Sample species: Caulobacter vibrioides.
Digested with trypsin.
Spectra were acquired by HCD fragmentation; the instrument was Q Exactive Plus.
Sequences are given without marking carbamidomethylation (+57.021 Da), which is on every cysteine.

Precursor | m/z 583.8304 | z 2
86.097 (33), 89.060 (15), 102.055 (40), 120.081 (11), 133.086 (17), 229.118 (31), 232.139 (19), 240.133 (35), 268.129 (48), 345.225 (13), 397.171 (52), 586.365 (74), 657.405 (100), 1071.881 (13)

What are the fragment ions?
657.405 y7; 586.365 y6; 397.171 b4; 268.129 b3; 102.055 immonium E; 240.133 a3; 86.097 immonium L/I; 229.118 VE internal; 232.139 y2; 345.225 y3

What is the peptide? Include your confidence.
- [Gln->pyro-Glu]-QGVEIAGAILGR	0.99

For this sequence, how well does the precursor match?
The error is +0.6 ppm, given a calculated m/z of 583.8300.

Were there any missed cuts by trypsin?
No missed sites.